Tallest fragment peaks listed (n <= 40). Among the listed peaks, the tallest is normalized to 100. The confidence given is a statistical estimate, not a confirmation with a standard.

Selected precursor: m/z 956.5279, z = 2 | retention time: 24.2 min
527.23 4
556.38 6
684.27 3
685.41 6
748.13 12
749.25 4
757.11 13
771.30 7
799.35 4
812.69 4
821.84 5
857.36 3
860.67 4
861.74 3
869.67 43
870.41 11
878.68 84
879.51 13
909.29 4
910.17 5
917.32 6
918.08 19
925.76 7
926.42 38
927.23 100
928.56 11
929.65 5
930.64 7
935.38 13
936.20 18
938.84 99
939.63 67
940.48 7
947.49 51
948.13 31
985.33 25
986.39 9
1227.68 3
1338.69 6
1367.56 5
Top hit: AKAERENADIIREQIR [99%]
Monoisotopic mass: 1911.0286 Da
Precursor mass error: +6.6 ppm
Matched intensity: 40%
Measured neutral mass: 1911.041 Da
Peak annotations: y7 927.23, y10 1227.68, y12²⁺ 757.11, b5 556.38, b6 685.41, b7 799.35, b8 870.41, b9 985.33, b12 1367.56, b15²⁺ 869.67, y4-H2O 527.23, y11-H2O 1338.69, y12-H2O²⁺ 748.13, a7 771.30, prec-H2O²⁺ 947.49, b9 isotope 986.39

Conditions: Material from Homo sapiens was analysed. Sample details: material: cultured cells; health: colorectal cancer; mixed cell lines: SW480 (non-metastatic) and SW620 (metastatic). Digestion: trypsin. Acquisition instrument: LTQ Orbitrap Velos. The fragment scans are low resolution (about ±0.5 m/z).